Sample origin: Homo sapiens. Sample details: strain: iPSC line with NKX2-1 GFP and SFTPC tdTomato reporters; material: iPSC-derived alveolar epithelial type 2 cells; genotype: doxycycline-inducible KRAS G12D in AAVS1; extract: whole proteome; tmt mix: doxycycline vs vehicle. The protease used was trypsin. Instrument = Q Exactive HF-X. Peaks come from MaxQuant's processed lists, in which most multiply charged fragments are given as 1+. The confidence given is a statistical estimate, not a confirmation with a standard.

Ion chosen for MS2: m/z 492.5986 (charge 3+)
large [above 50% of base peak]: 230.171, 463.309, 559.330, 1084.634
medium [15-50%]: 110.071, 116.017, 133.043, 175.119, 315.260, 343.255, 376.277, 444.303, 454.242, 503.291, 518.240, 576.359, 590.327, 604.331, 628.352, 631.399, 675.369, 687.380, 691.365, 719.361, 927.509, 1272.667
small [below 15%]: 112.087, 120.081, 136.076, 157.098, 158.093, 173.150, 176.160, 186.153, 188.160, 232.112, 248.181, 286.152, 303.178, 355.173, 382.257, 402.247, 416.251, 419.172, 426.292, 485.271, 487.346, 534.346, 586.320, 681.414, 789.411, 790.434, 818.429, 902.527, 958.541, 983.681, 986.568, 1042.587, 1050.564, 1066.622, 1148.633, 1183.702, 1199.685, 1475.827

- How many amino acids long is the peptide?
  Number of residues: 12.

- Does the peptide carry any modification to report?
  Yes, the peptide bears a TMT 6/10/11-plex tag on the N-terminus.

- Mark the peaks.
  y(1) = 175.119, y(3) = 303.178, y(4) = 402.247, y(6) = 590.327, y(7) = 687.380, b(1) = 416.251, b(3) = 604.331, b(4) = 675.369, b(5) = 789.411, y(1)-NH3 = 158.093, y(3)-NH3 = 286.152, b(2)-H2O = 485.271, b(3)-H2O = 586.320, immonium R-NH3 = 112.087, intact tag = 230.171

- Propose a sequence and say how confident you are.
  [+229.1629]-WSTANPSTVAGR
Probability correct: 99%

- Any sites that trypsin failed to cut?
  No missed sites.

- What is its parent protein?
  CLIP-associating protein 2 (CLASP2, O75122), residues 339 to 350.

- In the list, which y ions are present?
  y1, y3, y4, y6 and y7.

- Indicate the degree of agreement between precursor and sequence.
  The error is +0.6 ppm, given a calculated m/z of 492.5983.